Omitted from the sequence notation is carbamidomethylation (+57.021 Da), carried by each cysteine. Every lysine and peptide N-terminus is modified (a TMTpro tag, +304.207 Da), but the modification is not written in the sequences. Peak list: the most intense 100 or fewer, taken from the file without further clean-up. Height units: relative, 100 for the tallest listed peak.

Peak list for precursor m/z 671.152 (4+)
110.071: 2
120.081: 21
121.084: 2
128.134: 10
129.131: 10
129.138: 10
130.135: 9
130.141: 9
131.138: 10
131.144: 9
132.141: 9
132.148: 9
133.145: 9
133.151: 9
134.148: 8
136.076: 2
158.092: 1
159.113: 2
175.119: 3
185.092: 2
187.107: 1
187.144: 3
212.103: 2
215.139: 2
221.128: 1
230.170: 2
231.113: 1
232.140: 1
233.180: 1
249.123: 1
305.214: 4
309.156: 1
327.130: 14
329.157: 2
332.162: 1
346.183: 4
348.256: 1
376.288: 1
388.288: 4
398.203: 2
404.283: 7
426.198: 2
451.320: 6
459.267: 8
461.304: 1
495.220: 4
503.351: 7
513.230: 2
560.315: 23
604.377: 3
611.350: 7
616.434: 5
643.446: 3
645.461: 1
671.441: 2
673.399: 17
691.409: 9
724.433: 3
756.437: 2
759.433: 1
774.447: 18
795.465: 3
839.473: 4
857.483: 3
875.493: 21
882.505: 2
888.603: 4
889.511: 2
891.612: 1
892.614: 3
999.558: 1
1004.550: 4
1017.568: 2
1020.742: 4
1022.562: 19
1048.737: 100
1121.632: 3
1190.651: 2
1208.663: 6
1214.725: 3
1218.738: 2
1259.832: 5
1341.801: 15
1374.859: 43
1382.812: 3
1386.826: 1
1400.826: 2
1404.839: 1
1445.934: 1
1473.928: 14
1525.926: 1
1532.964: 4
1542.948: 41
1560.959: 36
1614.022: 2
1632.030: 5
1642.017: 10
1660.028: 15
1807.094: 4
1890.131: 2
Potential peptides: {"VVLKPNDVSVFTTLTINGR": 0.99}
Mods: only the fixed ones; Calculated monoisotopic mass: 2680.5773 Da; Backbone bonds with an ion: 17 of 18; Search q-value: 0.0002; Species: Rattus norvegicus; Neutral mass: 2680.579 Da; Order not shown by the fragments: P5-N6
Assignments:
* 175.119 = y1
* 232.140 = y2
* 346.183 = y3
* 459.267 = y4
* 560.315 = y5
* 673.399 = y6
* 774.447 = y7
* 875.493 = y8
* 1022.562 = y9
* 1121.632 = y10
* 1208.663 = y11
* 404.283 = b1
* 503.351 = b2
* 616.434 = b3
* 1048.737 = b4
* 1259.832 = b6
* 1374.859 = b7
* 1473.928 = b8
* 1560.959 = b9
* 1660.028 = b10
* 1807.094 = b11
* 158.092 = y1-NH3
* 329.157 = y3-NH3
* 756.437 = y7-H2O
* 857.483 = y8-H2O
* 1004.550 = y9-H2O
* 1190.651 = y11-H2O
* 1542.948 = b9-H2O
* 1642.017 = b10-H2O
* 1890.131 = b12-H2O
* 376.288 = a1
* 1020.742 = a4
* 1445.934 = a8
* 1532.964 = a9
* 1632.030 = a10
* 159.113 = internal-VS-CO
* 187.107 = internal-VS
* 187.144 = internal-TL-CO
* 212.103 = internal-PN
* 215.139 = internal-TL
* 221.128 = internal-FT-CO
* 231.113 = internal-FT-H2O
* 249.123 = internal-FT
* 327.130 = internal-PND
* 426.198 = internal-PNDV
* 513.230 = internal-PNDVS
* 643.446 = internal-LKP
* 645.461 = internal-VLK
* 759.433 = internal-KPND
* 120.081 = F immonium
* 305.214 = tag ion
* 128.134 = reporter ion
* 129.131 = reporter ion
* 129.138 = reporter ion
* 130.135 = reporter ion
* 130.141 = reporter ion
* 131.138 = reporter ion
* 131.144 = reporter ion
* 132.141 = reporter ion
* 132.148 = reporter ion
* 133.145 = reporter ion
* 133.151 = reporter ion
* 134.148 = reporter ion
* 121.084 = F immonium iso1
Likely co-fragmented peptide: WLSPTQLSALCK/3 at m/z 671.39, with y1 451.320, b2 604.377, y2 611.350, b3 691.409, y3 724.433, y5 882.505, b5 889.511, b6 1017.568

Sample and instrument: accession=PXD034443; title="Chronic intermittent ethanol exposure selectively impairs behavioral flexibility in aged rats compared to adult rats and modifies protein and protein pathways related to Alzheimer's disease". Species: Rattus norvegicus. The sample: material: hippocampus; time: aged (70 weeks old at start); tmt mix: ethanol gavage and water gavage rats; fraction: 23. The protease here was trypsin. What were the spectra measured on? Q Exactive HF.